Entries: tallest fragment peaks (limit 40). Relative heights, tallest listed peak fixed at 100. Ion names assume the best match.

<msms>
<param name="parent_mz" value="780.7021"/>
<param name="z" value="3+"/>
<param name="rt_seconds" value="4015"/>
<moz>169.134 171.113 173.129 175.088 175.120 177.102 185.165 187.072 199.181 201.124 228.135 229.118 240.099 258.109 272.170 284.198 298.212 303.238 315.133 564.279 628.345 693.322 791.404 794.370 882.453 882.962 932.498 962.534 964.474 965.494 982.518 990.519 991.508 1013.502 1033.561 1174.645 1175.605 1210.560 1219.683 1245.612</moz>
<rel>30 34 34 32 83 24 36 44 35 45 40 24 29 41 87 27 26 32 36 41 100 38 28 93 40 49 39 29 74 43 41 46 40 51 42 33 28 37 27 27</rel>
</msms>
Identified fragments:
mz,ion
175.12,y1+
272.17,y2+
564.28,y4+
693.32,y5+
794.37,y6+
964.47,y8+
1210.56,y10+
882.45,y15++
1013.50,y17++
187.07,b2+
315.13,b3+
1245.61,b11+
882.96,y15++ M+1
Proposed peptide: DAQMMAQILKDMGITEYEPR
Est. probability: 90%
Chemical formula: C99H162N26O33S3 | Calculated mass: 2339.0960 Da | Precursor mass error: -4.9 ppm | Share of listed intensity explained: 42% | Cleavages seen: 11 of 19 | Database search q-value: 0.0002 | Protein match: Transcription initiation factor TFIID subunit 9 (TAF9, Q16594) | Observed mass: 2339.084 Da | Residues whose order the peaks leave open: D1-A2, A6-K10, G13-I14, Y17-E18

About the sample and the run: The sample was obtained from Homo sapiens. The study asks how pediatric glioma histone H3.3 mutations (K27M, G34R, G34V) affect histone modifications alongside aberrant DNA repair. U2OS cells expressing SNAP-tagged wild-type or mutant H3.3 were extracted, and histone bands were profiled for post-translational modifications by label-free LC-MS/MS, with solvent blanks included. Experimental condition: strain: U2OS; material: cells (histone gel bands from total extract). Proteins were digested with trypsin. The instrument in this experiment was Q Exactive HF; ions were fragmented by HCD.